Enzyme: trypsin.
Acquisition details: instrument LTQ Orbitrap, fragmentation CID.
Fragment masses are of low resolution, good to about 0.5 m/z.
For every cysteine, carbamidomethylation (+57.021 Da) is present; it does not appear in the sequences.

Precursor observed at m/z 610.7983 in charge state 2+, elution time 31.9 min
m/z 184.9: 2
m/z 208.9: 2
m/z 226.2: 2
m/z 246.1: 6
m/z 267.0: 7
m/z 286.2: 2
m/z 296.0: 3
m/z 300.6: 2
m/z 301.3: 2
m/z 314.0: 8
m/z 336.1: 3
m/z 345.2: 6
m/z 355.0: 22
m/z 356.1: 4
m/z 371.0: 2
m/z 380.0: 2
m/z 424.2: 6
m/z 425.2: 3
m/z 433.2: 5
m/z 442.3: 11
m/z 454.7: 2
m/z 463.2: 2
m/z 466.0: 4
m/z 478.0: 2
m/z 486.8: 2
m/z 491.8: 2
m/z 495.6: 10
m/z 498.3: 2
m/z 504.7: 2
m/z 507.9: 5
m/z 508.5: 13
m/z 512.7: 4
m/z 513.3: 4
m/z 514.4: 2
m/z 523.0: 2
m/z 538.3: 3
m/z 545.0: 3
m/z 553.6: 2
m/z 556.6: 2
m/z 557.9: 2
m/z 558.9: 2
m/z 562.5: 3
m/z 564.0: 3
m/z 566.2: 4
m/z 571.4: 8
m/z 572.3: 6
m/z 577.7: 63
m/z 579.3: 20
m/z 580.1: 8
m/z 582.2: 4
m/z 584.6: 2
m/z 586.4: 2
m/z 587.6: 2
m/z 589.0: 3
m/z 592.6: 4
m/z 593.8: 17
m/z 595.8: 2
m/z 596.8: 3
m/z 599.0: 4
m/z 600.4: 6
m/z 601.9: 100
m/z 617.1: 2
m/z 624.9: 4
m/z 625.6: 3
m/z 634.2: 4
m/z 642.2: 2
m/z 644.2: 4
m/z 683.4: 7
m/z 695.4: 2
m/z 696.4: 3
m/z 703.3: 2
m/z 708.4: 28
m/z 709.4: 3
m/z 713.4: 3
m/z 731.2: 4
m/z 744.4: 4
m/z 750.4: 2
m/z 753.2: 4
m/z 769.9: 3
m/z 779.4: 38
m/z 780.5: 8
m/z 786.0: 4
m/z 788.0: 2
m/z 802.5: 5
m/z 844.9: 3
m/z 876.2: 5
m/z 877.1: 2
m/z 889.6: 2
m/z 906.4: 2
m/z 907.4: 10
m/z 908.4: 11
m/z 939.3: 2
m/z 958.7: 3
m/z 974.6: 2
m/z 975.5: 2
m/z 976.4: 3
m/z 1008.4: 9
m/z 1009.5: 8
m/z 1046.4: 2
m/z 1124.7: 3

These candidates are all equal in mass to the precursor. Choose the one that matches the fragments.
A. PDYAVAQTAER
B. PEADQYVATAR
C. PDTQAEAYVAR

C: PDTQAEAYVAR. The counts of b and y ions that match are 5 for A, 4 for B and 20 for C.

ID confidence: confident
Annotation:
246.1  y2
345.2  y3
579.3  y5
708.4  y6
355.0  y6++
779.4  y7
907.4  y8
1008.4  y9
314.0  b3
442.3  b4
513.3  b5
642.2  b6
713.4  b7
296.0  b3-H2O
424.2  b4-H2O
286.2  a3
601.9  parent-H2O++
514.4  b5 isotope
580.1  y5 isotope
709.4  y6 isotope
780.5  y7 isotope